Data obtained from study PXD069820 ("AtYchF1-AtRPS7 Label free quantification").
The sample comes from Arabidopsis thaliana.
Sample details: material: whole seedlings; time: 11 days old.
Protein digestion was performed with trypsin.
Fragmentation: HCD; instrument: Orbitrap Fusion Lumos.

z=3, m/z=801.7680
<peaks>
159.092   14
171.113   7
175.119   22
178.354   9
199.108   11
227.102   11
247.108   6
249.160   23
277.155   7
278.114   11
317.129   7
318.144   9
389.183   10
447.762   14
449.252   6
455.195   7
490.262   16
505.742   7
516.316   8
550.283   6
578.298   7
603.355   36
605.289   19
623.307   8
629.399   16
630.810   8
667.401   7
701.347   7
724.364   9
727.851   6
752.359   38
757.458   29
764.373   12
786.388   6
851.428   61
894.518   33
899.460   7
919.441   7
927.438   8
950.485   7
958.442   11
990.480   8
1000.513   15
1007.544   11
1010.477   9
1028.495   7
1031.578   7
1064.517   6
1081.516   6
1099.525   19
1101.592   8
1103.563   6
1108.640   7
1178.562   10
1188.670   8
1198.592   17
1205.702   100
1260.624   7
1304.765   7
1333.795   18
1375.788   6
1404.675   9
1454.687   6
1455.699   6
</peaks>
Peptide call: KYNATWYTAVPTIHQIILDR [confident]
Elemental formula: C112H171N29O30; Calculated mass: 2402.2747 Da; Precursor mass error: +3.1 ppm; Cleavages seen: 12 of 19; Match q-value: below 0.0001
Annotated peaks: 175.12 is y1, 516.32 is y4, 629.40 is y5, 757.46 is y6, 894.52 is y7, 447.76 is y7^2, 1108.64 is y9, 1205.70 is y10, 603.36 is y10^2, 1304.77 is y11, 578.30 is b5, 764.37 is b6, 927.44 is b7, 1028.50 is b8, 1099.53 is b9, 1198.59 is b10, 1188.67 is y10-NH3, 389.18 is b3-NH3, 1010.48 is b8-H2O, 505.74 is b8-H2O^2, 1081.52 is b9-H2O, 171.11 is internal AV, 199.11 is internal PT, 278.11 is internal YN, 449.25 is internal PTIH, 159.09 is Imm-W